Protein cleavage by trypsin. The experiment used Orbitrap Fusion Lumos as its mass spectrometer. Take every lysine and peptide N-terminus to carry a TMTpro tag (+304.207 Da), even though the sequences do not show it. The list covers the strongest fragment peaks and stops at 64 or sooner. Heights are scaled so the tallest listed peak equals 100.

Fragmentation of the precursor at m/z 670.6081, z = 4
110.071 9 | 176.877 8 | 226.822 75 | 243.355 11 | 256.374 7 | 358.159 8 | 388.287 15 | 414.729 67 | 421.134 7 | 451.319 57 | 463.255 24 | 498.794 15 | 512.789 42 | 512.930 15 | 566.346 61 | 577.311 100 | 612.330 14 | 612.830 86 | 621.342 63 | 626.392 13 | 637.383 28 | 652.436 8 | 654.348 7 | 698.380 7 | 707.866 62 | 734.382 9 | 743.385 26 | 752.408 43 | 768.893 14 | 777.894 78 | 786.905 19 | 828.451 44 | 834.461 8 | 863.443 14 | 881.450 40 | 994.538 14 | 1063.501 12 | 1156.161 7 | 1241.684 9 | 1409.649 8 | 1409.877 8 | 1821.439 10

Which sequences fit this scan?
ALHSDPVEAW[+3.9949]ASIIEDADK
Probability: 0.90
Other candidates: none in contention

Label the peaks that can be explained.
577.311 (b8++), 612.830 (b9++), 777.894 (b12-H2O++), 414.729 (b5++), 707.866 (b10++), 566.346 (y2+), 451.319 (y1+), 828.451 (b5+), 752.408 (y4+), 512.789 (b7++), 881.450 (y5+), 637.383 (y3+), 743.385 (b11++), 463.255 (b6++), 786.905 (b12++), 994.538 (y6+), 863.443 (y5-H2O+), 626.392 (b3+), 110.071 (imm(H)), 734.382 (b11-H2O++), 358.159 (internal-IED)